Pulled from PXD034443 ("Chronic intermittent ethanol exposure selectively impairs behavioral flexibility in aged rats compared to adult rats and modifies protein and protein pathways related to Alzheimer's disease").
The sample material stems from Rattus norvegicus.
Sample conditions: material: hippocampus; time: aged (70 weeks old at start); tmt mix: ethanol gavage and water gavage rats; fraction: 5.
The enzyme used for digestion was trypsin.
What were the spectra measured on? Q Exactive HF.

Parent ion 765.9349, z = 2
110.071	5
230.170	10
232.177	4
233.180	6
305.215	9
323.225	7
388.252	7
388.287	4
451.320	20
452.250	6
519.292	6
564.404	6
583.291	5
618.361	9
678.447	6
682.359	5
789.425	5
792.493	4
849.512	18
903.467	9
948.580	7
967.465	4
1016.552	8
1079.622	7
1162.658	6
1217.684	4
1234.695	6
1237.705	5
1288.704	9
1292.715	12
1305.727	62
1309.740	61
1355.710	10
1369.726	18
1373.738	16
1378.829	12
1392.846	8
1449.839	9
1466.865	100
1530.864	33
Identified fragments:
ion	m/z
precursor+	1530.86
y1+	451.32
y5+	849.51
b6-CH4SO+	903.47
tag ion	305.22
b3-CH4SO+	618.36
b7-CH4SO+	1016.55
y6+	948.58
y7+	1079.62
b2-CH4SO+	519.29
y3+	678.45
y2+	564.40
b1+	452.25
b2+	583.29
b3+	682.36
b5-CH4SO+	789.43
b6+	967.47
y4+	792.49
What it could be:
- (+304.21)-M(+15.99)MVGNNLK(+304.21)	0.99
Mods: a TMTpro tag on the N-terminus, oxidation on M1 and a TMTpro tag on K8
Mass error: -0.2 ppm
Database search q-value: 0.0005
Neutral mass: 1529.855 Da